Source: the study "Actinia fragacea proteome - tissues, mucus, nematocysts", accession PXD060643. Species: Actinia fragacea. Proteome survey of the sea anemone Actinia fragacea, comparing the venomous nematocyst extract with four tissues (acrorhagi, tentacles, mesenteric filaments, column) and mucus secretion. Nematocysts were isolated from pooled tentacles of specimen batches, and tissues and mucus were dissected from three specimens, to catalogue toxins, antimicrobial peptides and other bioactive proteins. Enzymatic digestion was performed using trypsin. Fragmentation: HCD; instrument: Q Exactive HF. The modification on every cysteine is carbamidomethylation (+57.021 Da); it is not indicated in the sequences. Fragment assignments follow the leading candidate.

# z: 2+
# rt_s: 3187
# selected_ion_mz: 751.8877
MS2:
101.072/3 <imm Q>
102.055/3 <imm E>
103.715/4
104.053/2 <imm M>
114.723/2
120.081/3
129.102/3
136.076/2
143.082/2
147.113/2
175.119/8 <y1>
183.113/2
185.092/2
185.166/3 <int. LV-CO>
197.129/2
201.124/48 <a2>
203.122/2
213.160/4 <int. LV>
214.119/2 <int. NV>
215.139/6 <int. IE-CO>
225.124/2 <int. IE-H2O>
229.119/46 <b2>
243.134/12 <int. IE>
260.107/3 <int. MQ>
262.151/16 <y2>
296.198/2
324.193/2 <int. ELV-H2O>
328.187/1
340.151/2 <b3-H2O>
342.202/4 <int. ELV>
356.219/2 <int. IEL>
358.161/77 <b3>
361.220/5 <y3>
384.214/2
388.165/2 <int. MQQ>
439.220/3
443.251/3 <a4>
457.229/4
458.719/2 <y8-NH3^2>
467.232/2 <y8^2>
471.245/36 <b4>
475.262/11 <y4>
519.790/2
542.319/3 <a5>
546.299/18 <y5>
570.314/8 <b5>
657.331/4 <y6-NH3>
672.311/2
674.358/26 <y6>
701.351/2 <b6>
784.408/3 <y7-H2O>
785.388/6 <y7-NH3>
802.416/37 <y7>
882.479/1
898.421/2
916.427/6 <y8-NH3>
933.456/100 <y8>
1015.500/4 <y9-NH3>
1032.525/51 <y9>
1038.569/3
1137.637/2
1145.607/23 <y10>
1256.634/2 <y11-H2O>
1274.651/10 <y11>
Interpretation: DIELVMQQANVSR (99%)
Modifications: none
Calculated monoisotopic mass: 1501.7559 Da
Mass error: +3.3 ppm
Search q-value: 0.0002
Stretches of unproven order: D1-I2